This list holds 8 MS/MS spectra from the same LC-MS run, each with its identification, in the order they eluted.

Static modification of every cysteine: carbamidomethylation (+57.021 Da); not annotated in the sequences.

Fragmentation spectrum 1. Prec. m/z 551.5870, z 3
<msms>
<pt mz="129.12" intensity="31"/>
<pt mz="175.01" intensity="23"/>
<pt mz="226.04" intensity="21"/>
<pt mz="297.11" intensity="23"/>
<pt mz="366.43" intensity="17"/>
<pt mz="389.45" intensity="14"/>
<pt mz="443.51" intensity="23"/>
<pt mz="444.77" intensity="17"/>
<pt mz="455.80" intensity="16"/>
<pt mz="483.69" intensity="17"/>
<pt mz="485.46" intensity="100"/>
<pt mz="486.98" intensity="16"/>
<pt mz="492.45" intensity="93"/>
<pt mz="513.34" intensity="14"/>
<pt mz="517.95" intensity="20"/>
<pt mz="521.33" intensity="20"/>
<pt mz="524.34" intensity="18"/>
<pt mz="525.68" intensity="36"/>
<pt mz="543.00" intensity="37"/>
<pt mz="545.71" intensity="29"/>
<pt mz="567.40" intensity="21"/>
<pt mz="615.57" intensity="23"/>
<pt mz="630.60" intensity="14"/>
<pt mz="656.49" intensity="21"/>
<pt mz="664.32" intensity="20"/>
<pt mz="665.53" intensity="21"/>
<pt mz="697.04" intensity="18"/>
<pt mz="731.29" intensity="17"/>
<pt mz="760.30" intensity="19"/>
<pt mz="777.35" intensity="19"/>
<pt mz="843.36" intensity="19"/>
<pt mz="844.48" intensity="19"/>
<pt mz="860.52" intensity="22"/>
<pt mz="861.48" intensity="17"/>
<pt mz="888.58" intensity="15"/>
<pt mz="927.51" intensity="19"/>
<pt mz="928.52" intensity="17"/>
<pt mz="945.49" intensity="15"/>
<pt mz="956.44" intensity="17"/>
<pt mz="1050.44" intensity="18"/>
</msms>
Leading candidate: QNVNM(+15.99)GSEINHEHK
Match confidence: very likely
Close rivals: none found
Cleavages seen: 4 of 13
Annotated peaks:
m/z 129.12: y1-H2O+
m/z 226.04: b2-NH3+
m/z 389.45: y6++
m/z 444.77: y7-H2O++
m/z 525.68: y9++
m/z 543.00: b10-H2O++
m/z 545.71: parent-H2O+++
m/z 656.49: y11++
m/z 664.32: y5+
m/z 697.04: y12-H2O++
m/z 760.30: y6-NH3+
m/z 777.35: y6+
m/z 1050.44: y9+

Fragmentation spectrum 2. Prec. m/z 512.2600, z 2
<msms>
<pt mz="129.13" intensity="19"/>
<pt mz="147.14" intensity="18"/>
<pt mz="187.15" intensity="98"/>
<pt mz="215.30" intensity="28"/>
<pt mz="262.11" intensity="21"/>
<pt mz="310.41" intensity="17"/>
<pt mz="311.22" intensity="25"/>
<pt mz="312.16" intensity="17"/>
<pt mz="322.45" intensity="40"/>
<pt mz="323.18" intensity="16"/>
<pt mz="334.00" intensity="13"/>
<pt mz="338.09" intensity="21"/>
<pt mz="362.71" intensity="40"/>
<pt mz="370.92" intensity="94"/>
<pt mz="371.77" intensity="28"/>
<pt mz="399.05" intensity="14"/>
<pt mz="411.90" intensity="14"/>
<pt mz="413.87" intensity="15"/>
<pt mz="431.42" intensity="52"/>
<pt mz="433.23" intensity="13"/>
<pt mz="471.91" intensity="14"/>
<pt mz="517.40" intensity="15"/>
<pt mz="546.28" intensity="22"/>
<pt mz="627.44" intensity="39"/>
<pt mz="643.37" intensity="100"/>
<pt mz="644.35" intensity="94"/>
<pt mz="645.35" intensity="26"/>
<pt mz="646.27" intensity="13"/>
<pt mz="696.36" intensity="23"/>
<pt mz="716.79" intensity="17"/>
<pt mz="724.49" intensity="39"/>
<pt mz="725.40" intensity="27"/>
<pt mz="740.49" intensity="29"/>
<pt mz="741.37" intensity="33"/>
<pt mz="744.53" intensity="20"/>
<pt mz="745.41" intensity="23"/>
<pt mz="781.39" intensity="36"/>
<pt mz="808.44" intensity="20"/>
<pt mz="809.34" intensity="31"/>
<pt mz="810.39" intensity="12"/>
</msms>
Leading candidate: DAIDSSLFR
Match confidence: very likely
Close rivals: none found
Cleavages seen: 3 of 8
Annotated peaks:
m/z 187.15: b2+
m/z 322.45: y2+
m/z 362.71: y6++
m/z 724.49: y6+

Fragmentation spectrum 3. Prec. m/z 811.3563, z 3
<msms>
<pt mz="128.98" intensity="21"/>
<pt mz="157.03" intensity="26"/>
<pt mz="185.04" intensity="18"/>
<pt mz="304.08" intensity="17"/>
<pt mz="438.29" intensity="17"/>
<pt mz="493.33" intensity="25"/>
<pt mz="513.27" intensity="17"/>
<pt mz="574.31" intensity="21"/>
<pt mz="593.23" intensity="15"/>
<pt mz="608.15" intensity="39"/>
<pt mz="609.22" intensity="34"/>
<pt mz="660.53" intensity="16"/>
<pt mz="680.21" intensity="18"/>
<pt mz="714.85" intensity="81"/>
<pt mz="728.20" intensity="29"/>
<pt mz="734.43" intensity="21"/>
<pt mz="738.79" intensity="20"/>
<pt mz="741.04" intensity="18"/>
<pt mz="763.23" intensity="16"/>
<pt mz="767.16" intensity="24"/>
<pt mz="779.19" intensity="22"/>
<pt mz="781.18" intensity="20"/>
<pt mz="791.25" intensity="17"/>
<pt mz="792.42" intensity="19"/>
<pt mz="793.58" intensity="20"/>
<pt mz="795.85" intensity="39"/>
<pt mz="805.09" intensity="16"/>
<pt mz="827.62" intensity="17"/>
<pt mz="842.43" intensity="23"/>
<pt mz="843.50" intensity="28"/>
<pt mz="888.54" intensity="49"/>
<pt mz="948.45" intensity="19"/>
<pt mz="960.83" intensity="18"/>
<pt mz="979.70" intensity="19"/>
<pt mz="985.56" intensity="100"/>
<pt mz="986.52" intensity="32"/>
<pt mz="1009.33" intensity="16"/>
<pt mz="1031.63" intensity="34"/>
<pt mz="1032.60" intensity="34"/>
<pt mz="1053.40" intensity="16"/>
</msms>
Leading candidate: ALSDDCEQFM(+15.99)SFPPGHIYSSK
Match confidence: very likely
Close rivals: none found
Cleavages seen: 4 of 20
Annotated peaks:
m/z 157.03: a2+
m/z 185.04: b2+
m/z 493.33: y9++
m/z 734.43: y6+
m/z 791.25: b7+ or y7+
m/z 888.54: y8+
m/z 985.56: y9+
m/z 986.52: y9+ iso1

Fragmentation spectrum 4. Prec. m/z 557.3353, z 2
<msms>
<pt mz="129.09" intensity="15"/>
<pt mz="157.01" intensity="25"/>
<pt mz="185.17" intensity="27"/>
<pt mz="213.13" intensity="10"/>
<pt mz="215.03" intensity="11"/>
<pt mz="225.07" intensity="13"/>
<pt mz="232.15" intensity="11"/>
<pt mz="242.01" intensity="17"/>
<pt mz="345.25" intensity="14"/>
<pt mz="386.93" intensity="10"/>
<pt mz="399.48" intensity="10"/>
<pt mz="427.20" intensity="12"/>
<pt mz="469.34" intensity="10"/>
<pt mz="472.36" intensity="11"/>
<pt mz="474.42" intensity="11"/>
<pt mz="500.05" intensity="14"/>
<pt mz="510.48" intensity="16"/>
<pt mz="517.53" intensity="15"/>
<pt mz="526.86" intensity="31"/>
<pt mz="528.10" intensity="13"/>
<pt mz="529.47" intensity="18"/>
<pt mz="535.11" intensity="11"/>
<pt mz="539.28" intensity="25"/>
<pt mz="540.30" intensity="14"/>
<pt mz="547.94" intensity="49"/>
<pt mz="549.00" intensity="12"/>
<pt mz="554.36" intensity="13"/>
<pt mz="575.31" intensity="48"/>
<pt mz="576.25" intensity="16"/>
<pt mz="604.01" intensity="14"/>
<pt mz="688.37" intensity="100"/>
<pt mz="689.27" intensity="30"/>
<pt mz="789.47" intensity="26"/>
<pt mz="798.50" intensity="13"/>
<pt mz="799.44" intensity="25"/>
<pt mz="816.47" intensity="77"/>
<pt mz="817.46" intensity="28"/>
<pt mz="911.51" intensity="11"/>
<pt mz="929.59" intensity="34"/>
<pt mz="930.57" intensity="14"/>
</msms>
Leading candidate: ALIQITELGR
Match confidence: near certain
Close rivals: none found
Cleavages seen: 7 of 9
Annotated peaks:
m/z 185.17: b2+
m/z 232.15: y2+
m/z 345.25: y3+
m/z 474.42: y4+
m/z 539.28: b5+
m/z 547.94: parent-H2O++
m/z 575.31: y5+
m/z 576.25: y5+ iso1
m/z 688.37: y6+
m/z 689.27: y6+ iso1
m/z 798.50: y7-H2O+
m/z 799.44: y7-NH3+
m/z 816.47: y7+
m/z 817.46: y7+ iso1
m/z 911.51: y8-H2O+
m/z 929.59: y8+
m/z 930.57: y8+ iso1

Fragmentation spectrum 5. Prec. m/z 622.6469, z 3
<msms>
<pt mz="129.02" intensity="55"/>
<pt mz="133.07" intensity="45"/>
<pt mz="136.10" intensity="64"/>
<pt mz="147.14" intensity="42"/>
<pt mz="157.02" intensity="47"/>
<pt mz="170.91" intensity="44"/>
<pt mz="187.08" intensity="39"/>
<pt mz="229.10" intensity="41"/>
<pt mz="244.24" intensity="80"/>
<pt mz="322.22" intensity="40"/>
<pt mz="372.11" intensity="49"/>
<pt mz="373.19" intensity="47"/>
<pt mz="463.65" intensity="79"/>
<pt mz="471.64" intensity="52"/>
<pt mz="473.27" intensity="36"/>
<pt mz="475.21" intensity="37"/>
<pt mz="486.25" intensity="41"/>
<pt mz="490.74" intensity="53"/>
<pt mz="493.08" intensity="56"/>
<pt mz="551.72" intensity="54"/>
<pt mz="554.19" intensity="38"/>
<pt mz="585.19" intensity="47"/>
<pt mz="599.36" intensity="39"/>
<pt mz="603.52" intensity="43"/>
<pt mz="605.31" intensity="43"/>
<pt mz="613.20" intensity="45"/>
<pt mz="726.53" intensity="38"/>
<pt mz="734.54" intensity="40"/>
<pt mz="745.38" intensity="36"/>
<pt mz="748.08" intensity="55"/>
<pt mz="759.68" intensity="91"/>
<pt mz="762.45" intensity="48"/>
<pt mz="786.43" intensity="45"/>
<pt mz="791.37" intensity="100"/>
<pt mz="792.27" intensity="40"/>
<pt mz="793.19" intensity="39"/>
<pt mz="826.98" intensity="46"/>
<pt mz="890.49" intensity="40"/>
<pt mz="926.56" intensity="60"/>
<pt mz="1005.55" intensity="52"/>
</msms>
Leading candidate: GVEDIAYLDVGNYNVPK
Match confidence: near certain
Close rivals: none found
Cleavages seen: 9 of 16
Annotated peaks:
m/z 129.02: a2+ or y1-H2O+
m/z 136.10: imm. Y
m/z 147.14: y1+
m/z 157.02: b2+
m/z 244.24: y2+
m/z 585.19: b6+
m/z 734.54: y6+
m/z 762.45: b14++
m/z 791.37: y7+
m/z 792.27: y7+ iso1
m/z 890.49: y8+
m/z 1005.55: y9+

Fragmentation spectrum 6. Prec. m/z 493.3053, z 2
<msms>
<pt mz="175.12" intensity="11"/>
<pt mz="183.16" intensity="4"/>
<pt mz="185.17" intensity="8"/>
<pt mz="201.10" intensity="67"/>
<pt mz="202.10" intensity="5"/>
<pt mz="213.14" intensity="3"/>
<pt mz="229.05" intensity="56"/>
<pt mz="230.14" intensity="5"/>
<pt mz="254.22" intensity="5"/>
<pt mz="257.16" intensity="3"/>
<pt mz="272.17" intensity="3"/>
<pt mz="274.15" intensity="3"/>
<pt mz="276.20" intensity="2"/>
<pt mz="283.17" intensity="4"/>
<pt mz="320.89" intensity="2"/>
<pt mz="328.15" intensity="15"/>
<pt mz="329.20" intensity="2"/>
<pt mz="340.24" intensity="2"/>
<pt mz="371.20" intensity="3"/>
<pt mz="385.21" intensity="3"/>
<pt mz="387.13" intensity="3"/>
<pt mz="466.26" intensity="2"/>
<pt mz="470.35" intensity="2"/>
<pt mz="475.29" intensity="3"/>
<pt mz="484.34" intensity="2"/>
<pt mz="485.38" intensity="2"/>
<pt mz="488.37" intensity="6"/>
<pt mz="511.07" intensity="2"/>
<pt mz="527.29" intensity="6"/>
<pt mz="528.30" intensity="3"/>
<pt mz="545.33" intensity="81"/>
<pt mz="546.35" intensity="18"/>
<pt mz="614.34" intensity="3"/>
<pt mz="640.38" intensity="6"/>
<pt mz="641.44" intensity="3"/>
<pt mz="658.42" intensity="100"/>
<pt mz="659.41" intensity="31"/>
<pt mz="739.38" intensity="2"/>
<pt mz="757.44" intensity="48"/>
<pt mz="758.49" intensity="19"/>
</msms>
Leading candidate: DLVLGTLVR
Match confidence: near certain
Close rivals: none found
Cleavages seen: 7 of 8
Annotated peaks:
m/z 175.12: y1+
m/z 201.10: a2+
m/z 229.05: b2+
m/z 257.16: y2-NH3+
m/z 274.15: y2+
m/z 328.15: b3+
m/z 387.13: y3+
m/z 484.34: parent-H2O++
m/z 488.37: y4+
m/z 527.29: y5-H2O+
m/z 545.33: y5+
m/z 546.35: y5+ iso1
m/z 640.38: y6-H2O+
m/z 658.42: y6+
m/z 659.41: y6+ iso1
m/z 739.38: y7-H2O+
m/z 757.44: y7+
m/z 758.49: y7+ iso1

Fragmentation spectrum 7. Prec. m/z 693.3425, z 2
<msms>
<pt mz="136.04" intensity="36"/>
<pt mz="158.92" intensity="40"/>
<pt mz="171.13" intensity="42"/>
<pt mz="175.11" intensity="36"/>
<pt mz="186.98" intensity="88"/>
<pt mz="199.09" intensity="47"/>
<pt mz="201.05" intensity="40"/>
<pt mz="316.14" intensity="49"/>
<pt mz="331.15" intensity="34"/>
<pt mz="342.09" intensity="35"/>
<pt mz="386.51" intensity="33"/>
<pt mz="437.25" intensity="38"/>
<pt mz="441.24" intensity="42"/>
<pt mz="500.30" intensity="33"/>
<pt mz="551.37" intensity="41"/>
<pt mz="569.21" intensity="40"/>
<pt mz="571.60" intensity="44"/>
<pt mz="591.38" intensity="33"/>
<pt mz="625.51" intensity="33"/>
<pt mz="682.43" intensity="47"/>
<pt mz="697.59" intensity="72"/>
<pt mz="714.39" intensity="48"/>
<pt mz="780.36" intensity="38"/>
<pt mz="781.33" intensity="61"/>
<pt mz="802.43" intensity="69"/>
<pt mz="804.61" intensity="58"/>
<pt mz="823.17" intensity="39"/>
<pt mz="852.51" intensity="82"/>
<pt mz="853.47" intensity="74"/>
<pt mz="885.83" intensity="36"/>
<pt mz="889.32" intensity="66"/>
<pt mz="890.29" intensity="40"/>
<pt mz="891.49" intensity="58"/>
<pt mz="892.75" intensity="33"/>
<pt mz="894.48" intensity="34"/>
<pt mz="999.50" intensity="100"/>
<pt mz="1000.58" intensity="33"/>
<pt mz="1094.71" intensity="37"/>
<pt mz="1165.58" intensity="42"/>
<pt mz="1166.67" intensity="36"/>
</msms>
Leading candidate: DAEAFAVLQYMK
Match confidence: near certain
Close rivals: none found
Cleavages seen: 8 of 11
Annotated peaks:
m/z 136.04: imm. Y
m/z 158.92: a2+
m/z 186.98: b2+
m/z 316.14: b3+
m/z 441.24: y3+
m/z 500.30: y8++
m/z 569.21: y4+
m/z 682.43: y5+
m/z 781.33: y6+
m/z 852.51: y7+
m/z 999.50: y8+
m/z 1000.58: y8+ iso1

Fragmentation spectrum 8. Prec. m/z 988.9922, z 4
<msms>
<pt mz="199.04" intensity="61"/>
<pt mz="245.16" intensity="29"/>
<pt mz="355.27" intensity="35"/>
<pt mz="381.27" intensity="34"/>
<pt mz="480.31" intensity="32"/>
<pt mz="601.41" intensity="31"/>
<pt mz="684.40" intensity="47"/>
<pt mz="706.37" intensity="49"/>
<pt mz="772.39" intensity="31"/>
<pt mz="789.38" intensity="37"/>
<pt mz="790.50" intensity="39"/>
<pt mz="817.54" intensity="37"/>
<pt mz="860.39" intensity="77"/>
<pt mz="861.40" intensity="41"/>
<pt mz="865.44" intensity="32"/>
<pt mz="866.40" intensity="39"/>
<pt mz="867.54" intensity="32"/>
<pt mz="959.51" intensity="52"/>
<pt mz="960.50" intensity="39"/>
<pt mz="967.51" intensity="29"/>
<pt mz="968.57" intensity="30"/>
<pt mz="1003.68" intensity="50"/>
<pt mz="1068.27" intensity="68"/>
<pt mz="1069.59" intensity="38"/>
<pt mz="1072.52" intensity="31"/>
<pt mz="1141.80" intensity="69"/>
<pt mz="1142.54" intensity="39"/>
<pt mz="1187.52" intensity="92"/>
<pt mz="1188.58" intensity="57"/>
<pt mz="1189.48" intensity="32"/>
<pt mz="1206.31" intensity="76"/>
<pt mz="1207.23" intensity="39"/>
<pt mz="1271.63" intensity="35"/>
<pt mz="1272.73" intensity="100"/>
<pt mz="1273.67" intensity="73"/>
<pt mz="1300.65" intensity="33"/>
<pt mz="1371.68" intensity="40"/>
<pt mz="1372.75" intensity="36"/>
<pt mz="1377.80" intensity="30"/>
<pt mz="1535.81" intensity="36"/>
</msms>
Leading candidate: VVLSVSSPETTVDEVEFEENEVYAIDIVASTGDGKPK
Match confidence: very likely
Close rivals: none found
Cleavages seen: 15 of 36
Annotated peaks:
m/z 199.04: b2+
m/z 480.31: b5-H2O+ or y10++
m/z 601.41: y6+
m/z 789.38: y8+
m/z 817.54: y16++
m/z 860.39: y9+
m/z 861.40: y9+ iso1
m/z 959.51: y10+
m/z 960.50: y10+ iso1
m/z 1003.68: y19++
m/z 1068.27: y20++
m/z 1072.52: y11+
m/z 1141.80: y21++
m/z 1187.52: y12+
m/z 1188.58: y12+ iso1
m/z 1206.31: y22++
m/z 1300.65: y13+
m/z 1371.68: y14+
m/z 1372.75: y14+ iso1
m/z 1377.80: y25++

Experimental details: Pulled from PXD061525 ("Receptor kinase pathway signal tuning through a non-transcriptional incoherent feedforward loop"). This sample is of Arabidopsis thaliana origin. Experimental condition: treatment: CLE45 peptide; material: roots; dose: 20 nM; time: 3 h treatment; extract: anti-GFP immunoprecipitate, gel lane 15-250 kDa. Proteolysis was carried out with trypsin. Instrument used: Orbitrap Fusion. Expect fragment mass errors of up to 0.5 m/z.